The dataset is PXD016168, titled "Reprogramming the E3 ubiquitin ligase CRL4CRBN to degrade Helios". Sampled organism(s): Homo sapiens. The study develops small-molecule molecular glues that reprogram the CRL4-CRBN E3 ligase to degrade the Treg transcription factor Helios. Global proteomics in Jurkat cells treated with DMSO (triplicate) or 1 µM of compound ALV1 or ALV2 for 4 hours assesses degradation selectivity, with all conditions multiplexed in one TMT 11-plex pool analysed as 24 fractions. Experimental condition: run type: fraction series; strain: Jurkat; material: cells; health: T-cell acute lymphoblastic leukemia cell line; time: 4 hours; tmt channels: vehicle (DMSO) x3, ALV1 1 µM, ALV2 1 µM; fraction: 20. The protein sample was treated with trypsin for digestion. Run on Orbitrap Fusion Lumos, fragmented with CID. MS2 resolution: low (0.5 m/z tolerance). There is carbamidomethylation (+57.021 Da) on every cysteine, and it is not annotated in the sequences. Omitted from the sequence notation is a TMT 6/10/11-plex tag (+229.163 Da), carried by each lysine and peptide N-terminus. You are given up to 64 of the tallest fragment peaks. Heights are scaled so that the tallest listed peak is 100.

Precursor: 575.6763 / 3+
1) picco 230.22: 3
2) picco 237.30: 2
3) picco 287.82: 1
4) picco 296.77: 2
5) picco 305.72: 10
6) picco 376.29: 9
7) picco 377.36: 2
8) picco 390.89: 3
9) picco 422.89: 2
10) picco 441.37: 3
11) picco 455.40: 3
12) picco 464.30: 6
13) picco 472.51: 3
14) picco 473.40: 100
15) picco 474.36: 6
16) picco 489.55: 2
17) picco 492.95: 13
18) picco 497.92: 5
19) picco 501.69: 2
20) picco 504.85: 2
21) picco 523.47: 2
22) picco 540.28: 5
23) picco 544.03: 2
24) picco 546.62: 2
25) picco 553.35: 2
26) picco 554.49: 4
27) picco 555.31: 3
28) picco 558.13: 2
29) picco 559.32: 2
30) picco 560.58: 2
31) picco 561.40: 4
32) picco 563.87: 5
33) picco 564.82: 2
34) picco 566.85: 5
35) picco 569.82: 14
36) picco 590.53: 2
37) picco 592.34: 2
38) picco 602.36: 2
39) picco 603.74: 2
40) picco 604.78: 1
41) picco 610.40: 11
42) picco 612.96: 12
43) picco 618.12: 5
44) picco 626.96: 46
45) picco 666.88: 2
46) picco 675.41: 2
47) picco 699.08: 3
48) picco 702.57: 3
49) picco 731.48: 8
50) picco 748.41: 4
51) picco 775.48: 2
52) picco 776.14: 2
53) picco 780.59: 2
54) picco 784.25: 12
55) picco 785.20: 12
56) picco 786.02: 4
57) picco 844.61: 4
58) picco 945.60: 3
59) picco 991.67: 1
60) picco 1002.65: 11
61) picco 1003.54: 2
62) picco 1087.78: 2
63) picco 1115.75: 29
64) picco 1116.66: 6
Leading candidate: VCIELTGLHPK, probability 0.99
Modifications: only the fixed ones; Error: +0.6 ppm; Cleavages seen: 9 of 10; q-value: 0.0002; From protein: BCL-6 corepressor (BCOR, Q6W2J9); Position in protein: 1196-1206; Taxon: Homo sapiens; Measured neutral mass: 1724.007 Da
Assignments:
y1	376.29
y2	473.40
y2^2	237.30
y3	610.40
y3^2	305.72
y5	780.59
y5^2	390.89
y6^2	441.37
y7^2	497.92
y10^2	699.08
b3	602.36
b4	731.48
b5	844.61
b5^2	422.89
b6	945.60
b7	1002.65
b8	1115.75
b9^2	626.96
y2-H2O	455.40
b6-H2O^2	464.30
b7-H2O^2	492.95
precursor-H2O^3	569.82
y1 iso1	377.36
y2 iso1	474.36
b7 iso1	1003.54
b8 iso1	1116.66